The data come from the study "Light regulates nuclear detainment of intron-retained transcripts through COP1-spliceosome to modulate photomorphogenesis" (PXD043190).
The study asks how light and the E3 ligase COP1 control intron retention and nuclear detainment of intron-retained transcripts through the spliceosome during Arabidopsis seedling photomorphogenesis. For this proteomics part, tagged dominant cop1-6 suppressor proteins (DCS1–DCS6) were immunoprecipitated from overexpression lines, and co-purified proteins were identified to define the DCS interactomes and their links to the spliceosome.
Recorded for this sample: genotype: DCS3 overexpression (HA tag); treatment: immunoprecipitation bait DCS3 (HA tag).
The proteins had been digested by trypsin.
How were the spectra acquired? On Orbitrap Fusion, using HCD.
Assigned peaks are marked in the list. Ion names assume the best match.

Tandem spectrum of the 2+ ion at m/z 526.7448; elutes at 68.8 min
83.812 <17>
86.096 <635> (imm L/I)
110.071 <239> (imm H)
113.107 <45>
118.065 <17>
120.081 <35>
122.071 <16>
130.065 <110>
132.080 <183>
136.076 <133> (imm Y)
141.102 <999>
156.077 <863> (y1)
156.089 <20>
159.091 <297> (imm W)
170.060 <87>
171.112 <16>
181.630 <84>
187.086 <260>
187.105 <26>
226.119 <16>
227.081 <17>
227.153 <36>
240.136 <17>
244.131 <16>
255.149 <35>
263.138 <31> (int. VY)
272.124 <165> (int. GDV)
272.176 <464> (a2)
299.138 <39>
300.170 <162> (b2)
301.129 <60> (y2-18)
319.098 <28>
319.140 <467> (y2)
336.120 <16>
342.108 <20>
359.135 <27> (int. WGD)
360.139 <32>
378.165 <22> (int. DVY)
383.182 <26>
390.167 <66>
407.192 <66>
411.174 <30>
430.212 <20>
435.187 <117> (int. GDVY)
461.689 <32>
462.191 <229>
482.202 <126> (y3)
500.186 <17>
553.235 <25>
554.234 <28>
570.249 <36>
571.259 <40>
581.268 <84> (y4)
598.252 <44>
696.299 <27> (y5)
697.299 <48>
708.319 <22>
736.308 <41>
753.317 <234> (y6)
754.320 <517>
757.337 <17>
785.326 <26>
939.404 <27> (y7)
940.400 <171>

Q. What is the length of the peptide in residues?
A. 8 residues in total.

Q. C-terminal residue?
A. Histidine (H)

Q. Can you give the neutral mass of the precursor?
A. The calculation (m/z − 1.00728) × 2 returns 1051.475 Da.

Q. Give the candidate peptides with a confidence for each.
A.
* LWGDVYYH, 0.99

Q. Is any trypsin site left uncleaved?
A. Missed sites: 0.

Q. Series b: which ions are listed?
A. b2.

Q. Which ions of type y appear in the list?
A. y1, y2, y3, y4, y5, y6 and y7.